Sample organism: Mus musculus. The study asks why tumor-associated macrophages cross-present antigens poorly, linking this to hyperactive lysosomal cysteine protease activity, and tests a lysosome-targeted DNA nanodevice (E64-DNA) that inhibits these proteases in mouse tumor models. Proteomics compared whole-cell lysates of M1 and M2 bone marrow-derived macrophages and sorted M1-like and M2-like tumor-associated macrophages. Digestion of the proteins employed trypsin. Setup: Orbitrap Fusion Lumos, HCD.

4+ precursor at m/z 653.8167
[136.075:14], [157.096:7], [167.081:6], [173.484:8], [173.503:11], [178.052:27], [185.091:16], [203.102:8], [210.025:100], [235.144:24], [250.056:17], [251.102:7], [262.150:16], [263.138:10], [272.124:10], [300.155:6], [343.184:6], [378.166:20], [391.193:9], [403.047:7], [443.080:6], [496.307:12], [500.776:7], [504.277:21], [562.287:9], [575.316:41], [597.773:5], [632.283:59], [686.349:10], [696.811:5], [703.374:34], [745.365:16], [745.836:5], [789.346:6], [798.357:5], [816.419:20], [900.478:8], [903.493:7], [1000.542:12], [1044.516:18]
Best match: TTSPATDAGHVQETSEPSLQALESR
How sure: highly likely, 90%
Elemental formula: C107H174N32O44
Precursor mass error: +0.6 ppm
Share of listed intensity explained: 31%
Bond coverage: 8 of 24
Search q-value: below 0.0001
Source protein: Aminoacyl tRNA synthase complex-interacting multifunctional protein 2 (Aimp2, Q8R010)
Position in protein: 34-58
Precursor neutral mass: 2611.238 Da
Order taken from the database: S3-E16, S18-L19, S24-R25
Fragment ions: 185.091 = b2-H2O; 203.102 = b2; 262.150 = y2; 272.124 = b3-H2O; 343.184 = y6-H2O^2; 391.193 = y3; 500.776 = y9^2; 504.277 = y4; 575.316 = y5; 686.349 = y6-NH3; 703.374 = y6; 903.493 = y8; 1000.542 = y9